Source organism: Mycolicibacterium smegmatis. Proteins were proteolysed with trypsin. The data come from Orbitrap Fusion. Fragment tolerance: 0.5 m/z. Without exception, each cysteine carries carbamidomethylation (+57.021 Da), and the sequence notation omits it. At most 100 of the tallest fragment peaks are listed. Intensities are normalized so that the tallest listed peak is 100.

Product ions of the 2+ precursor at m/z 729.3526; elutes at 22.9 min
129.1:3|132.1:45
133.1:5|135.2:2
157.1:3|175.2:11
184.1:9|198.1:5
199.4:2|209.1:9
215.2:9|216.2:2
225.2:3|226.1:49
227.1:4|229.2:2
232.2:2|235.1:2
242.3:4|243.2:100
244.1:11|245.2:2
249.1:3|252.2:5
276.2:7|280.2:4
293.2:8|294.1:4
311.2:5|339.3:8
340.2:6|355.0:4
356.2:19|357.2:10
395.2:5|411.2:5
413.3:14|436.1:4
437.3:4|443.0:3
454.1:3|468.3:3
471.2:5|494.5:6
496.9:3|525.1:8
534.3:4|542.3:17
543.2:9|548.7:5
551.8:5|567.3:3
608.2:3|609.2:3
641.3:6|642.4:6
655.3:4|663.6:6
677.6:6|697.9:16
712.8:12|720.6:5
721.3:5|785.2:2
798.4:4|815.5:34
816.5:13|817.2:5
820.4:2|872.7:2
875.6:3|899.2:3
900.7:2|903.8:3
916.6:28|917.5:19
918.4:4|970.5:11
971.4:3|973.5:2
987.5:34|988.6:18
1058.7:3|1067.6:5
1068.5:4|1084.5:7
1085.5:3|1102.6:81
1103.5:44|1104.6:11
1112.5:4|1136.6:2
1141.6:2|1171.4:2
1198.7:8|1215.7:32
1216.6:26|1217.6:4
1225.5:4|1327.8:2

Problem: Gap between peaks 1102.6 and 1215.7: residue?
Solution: They sit 113.1 apart, and that matches leucine or isoleucine (L/I) (residue mass 113.1).

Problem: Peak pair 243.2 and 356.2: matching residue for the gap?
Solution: For a gap of 113.0, the match is leucine or isoleucine (L/I), with residue mass 113.1.

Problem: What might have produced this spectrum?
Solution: NQIDATSSVEHTR, 99%

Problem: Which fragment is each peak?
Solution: 175.2 = y(1) | 215.2 = a(2) | 225.2 = b(2)-H2O | 226.1 = b(2)-NH3 | 243.2 = b(2) | 276.2 = y(2) | 339.3 = b(3)-NH3 | 356.2 = b(3) | 413.3 = y(3) | 471.2 = b(4) | 542.3 = y(4) or b(5) | 551.8 = y(10)^2 | 641.3 = y(5) | 798.4 = y(7)-NH3 | 815.5 = y(7) | 816.5 = y(7) iso1 | 916.6 = y(8) or b(9) | 970.5 = y(9)-NH3 | 971.4 = y(9)-NH3 iso1 | 987.5 = y(9) | 988.6 = y(9) iso1 | 1102.6 = y(10) | 1103.5 = y(10) iso1 | 1198.7 = y(11)-NH3 | 1215.7 = y(11) | 1216.6 = y(11) iso1

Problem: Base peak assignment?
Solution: m/z 243.2, ion b(2), the first 2 residues (NQ), charge 1+.

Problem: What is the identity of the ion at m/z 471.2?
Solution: mz=471.2; ion=b(4); description=the first 4 residues (NQID), charge 1+

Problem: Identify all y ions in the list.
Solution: y1, y2, y3, y5, y7, y9, y10 and y11.